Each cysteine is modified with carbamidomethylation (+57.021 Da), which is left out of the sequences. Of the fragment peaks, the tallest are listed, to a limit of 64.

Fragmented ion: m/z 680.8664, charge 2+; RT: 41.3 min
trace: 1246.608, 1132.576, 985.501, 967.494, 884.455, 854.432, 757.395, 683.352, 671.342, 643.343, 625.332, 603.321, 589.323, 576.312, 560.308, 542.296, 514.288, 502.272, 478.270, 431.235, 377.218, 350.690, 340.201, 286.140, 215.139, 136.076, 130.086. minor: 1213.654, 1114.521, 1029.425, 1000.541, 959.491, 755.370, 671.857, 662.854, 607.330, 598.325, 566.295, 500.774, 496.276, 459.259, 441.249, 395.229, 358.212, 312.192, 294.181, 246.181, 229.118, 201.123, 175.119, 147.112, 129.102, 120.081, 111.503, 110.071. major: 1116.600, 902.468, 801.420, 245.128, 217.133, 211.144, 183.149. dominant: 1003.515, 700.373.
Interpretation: FPITTTPTAGAQR
How sure: firm, 99%
PTMs: none
Formula: C60H97N17O19
Calculated mass: 1359.7147 Da
Precursor mass error: +2.6 ppm
Explained intensity: 79%
Precursor neutral mass: 1359.718 Da
Order not fixed by the main ion series: G10-Q12
Annotated peaks: y10 at 1003.515, y7 at 700.373, y9 at 902.468, b2 at 245.128, y11 at 1116.600, y8 at 801.420, a2 at 217.133, int PI-28 at 183.149, int PI at 211.144, imm F at 120.081, int PIT at 312.192, y12^2+ at 607.330, y1 at 175.119, b4 at 459.259, b3 at 358.212, int PIT-18 at 294.181, y12 at 1213.654, b4-18 at 441.249, y12-18^2+ at 598.325, prec-18^2+ at 671.857, int IT at 215.139, y7-17 at 683.352, y10-18 at 985.501, b6-18 at 643.343, b5-18 at 542.296, b3-18 at 340.201, b5 at 560.308, y7^2+ at 350.690, y6 at 603.321, y5 at 502.272, y4 at 431.235, int PITTT at 514.288, y9-18 at 884.455

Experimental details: Experimental condition: organism: Brassica napus; material: rapeseed protein isolate; extract: alkaline extraction, acid precipitation, soluble at pH 7.2, ultrafiltration 3 kDa. enzyme=trypsin. Note that the data were acquired on Orbitrap Exploris 480 with HCD fragmentation.